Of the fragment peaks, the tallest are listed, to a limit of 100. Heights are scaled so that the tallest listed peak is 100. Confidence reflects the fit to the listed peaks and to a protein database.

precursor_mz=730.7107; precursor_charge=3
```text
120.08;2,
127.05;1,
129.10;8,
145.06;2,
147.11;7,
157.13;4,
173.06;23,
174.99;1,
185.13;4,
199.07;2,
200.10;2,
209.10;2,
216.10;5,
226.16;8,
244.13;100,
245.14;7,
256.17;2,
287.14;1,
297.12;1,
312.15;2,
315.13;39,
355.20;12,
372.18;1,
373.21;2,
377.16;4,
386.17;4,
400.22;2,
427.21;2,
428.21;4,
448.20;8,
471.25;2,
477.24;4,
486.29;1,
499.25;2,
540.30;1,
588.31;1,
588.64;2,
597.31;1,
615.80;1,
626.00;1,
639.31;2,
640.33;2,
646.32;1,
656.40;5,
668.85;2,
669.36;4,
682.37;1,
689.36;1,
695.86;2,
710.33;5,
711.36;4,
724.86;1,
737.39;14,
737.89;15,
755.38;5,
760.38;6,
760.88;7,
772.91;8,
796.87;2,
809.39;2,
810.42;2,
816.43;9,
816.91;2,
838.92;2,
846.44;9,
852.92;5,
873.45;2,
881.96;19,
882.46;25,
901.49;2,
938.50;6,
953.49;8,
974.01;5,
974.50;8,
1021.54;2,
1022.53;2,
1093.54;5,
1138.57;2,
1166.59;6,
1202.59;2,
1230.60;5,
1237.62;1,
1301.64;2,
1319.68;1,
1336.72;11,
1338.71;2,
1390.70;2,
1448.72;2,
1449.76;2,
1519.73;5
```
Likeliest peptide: DGAAIAFAHGLNVHC[Carbamidomethyl]GLIEPK
Confidence: 99%
Modified residues: carbamidomethylation on C15 | Chemical formula: C97H152N28O28S | Mass error: +2.3 ppm | Share of listed intensity explained: 58% | Bond coverage: 16 of 20 | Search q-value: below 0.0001 | From protein: Ketol-acid reductoisomerase (NADP(+)) (ilvC, Q57CC7) | Residues: 100-120 | Species: Brucella abortus | Observed mass: 2189.110 Da | Residues the ladder does not order: D1-G2, G10-L11, G16-L17, E19-P20
Annotation:
315.13: b4
882.46: y16^2+ isotope
173.06: b2
881.96: y16^2+
737.89: y13^2+ isotope
737.39: y13^2+
355.20: y3-H2O
1336.72: y12
816.43: y7
846.44: y15^2+
129.10: y1-H2O
772.91: y14^2+
226.16: y2-H2O
974.50: y18^2+ isotope
953.49: y8
147.11: y1
938.50: y17^2+
1166.59: y10
852.92: b17^2+
216.10: a3
974.01: y18^2+
656.40: y6
428.21: b5
477.24: y8^2+
157.13: internal AI-CO
185.13: internal AI
200.10: internal GAA
1138.57: b12
120.08: imm(F)
145.06: a2
668.85: y12^2+
256.17: internal AAI
400.22: a5
873.45: y16-NH3^2+
427.21: internal AFAH
499.25: b6
471.25: a6
209.10: internal AH
373.21: y3
1237.62: b13
1319.68: y12-NH3
646.32: b7
486.29: y4
297.12: b4-H2O
287.14: a4

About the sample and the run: Biological source: Brucella abortus. Digestion was done with trypsin. Acquisition instrument: Q Exactive.